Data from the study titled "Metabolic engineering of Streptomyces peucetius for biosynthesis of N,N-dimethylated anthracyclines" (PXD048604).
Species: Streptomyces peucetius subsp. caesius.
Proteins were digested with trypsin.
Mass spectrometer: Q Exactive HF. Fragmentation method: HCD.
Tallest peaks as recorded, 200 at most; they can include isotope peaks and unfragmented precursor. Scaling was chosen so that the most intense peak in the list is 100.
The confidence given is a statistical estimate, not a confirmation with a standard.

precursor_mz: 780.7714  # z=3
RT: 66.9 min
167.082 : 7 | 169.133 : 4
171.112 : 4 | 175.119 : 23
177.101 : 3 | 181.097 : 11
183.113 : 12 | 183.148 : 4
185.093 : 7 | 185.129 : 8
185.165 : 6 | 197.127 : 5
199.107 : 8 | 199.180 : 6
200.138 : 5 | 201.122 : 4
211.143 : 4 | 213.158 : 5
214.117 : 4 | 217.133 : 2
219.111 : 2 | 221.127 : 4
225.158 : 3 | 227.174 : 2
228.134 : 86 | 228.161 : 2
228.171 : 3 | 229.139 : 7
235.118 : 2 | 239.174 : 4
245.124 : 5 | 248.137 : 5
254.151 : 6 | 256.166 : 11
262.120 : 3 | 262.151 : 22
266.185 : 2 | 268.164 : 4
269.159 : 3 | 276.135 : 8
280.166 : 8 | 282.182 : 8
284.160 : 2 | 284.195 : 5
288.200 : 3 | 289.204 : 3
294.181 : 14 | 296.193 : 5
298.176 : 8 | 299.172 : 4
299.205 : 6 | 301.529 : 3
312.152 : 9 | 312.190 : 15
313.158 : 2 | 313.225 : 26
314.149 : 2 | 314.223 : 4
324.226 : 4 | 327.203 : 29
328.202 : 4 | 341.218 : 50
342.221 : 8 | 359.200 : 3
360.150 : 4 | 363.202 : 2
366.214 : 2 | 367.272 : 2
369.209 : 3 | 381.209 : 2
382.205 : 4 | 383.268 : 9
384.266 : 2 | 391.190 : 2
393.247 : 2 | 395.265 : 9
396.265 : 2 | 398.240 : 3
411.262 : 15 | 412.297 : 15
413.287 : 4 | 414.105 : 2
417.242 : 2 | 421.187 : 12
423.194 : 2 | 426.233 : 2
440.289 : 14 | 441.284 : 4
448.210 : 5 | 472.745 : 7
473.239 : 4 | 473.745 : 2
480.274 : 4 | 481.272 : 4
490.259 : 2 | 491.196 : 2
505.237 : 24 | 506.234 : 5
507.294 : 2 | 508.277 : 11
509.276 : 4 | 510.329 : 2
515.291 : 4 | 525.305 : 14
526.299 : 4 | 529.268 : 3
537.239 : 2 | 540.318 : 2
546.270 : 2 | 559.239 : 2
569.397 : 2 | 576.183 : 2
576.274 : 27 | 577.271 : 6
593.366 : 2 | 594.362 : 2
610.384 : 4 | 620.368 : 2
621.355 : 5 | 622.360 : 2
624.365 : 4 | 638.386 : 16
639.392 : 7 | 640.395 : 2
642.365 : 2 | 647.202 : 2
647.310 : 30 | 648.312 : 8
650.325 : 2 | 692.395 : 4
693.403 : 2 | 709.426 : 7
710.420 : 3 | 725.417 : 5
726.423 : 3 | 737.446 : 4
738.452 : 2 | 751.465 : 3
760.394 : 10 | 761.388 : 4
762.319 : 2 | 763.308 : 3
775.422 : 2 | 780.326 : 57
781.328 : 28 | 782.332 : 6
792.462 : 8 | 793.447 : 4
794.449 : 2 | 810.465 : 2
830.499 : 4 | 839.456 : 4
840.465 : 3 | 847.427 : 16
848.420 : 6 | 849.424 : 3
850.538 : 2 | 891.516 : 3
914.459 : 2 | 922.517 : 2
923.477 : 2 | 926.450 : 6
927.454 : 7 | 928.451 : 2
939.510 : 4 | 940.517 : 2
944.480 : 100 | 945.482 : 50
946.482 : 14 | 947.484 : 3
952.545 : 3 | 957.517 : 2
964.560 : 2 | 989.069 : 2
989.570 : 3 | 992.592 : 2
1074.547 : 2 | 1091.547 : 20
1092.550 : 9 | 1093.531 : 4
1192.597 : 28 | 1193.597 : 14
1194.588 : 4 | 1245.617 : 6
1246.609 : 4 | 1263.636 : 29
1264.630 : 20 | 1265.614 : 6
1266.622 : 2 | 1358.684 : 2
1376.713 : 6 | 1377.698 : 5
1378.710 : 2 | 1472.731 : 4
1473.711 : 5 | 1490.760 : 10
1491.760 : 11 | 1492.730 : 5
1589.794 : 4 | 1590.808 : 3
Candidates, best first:
* GVAIVPTLVNIATFPSLAAGGESR (very strong)
Theoretical neutral mass: 2339.2849 Da
Precursor error: +3.2 ppm
Explained intensity: 63%
Bond coverage: 19 of 23
Measured neutral mass: 2339.292 Da
Stretches of unproven order: G1-A3, P6-T7
Ions assigned: 167.082 (internal-PS-H2O), 169.133 (internal-VP-CO), 171.112 (internal-VA), 175.119 (y1), 181.097 (internal-PT-H2O), 183.113 (internal-SL-H2O), 185.093 (internal-PS), 185.129 (internal-AI), 185.165 (internal-IV-CO), 197.127 (internal-VP), 199.107 (internal-PT), 200.138 (a3), 201.122 (internal-SL), 213.158 (internal-IV), 214.117 (internal-VN), 228.134 (b3), 229.139 (b3+i), 245.124 (y2-NH3), 256.166 (internal-LAA), 262.151 (y2), 280.166 (internal-VPT-H2O), 284.195 (internal-VAI), 294.181 (internal-PTL-H2O), 298.176 (internal-VPT), 299.172 (internal-NIA), 312.190 (internal-PTL), 313.225 (a4), 327.203 (internal-LVN), 341.218 (b4), 342.221 (b4+i), 383.268 (internal-VAIV), 391.190 (y3), 398.240 (internal-VNIA), 411.262 (internal-IVPT), 440.289 (b5), 472.745 (y10^2), 505.237 (y5), 525.305 (internal-PTLVN), 576.274 (y6), 638.386 (b7), 639.392 (b7+i), 640.395 (b7+2i), 647.310 (y7), 648.312 (y7+i), 751.465 (b8), 760.394 (y8), 847.427 (y9), 850.538 (b9), 927.454 (y10-NH3), 928.451 (y10-NH3+i), 944.480 (y10), 945.482 (y10+i), 946.482 (y10+2i), 947.484 (y10+3i), 1091.547 (y11), 1092.550 (y11+i), 1192.597 (y12), 1193.597 (y12+i), 1245.617 (y13-H2O), 1263.636 (y13), 1264.630 (y13+i), 1376.713 (y14), 1490.760 (y15), 1491.760 (y15+i)